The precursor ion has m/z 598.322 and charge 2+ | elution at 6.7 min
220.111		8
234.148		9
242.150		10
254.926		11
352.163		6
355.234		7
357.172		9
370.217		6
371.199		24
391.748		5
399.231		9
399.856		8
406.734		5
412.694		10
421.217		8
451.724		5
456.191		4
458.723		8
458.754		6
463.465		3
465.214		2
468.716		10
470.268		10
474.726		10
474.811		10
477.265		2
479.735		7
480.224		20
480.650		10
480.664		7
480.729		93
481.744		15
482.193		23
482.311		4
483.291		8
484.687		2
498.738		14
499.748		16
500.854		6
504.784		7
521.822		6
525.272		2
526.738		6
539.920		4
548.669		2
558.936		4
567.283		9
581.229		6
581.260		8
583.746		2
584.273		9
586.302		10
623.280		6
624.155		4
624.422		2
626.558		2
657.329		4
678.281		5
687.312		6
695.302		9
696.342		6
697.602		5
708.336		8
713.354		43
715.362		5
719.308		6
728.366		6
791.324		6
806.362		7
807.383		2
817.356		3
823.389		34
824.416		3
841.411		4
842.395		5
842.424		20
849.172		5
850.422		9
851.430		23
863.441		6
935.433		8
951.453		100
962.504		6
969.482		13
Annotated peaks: 234.15 y2 +SK, 371.20 y3 +H, 470.27 y4 +V, 713.35 y7 +GAD, 841.41 y8 +Q, 421.22 y8++, 969.48 y9 +Q, 355.23 b3 +LIQ, 483.29 b4 +Q, 962.50 b9, 525.27 b10++ +S, 567.28 y5-H2O, 696.34 y7-NH3, 412.69 y8-NH3++, 951.45 y9-H2O, 352.16 internal DVH
Sequence: LIQQGADVHSK (prob. 99%)
Elemental formula: C51H86N16O17; Calculated mass: 1194.6357 Da; Explained intensity: 30%; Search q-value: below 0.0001; Taxon: Bos taurus; Precursor neutral mass: 1194.629 Da; Residues the ladder does not order: G5-D7

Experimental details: Taxon: Bos taurus. Sample conditions: material: pool of 4 embryos; time: 8-12 cell stage. The digestion used trypsin. Instrument of acquisition: timsTOF.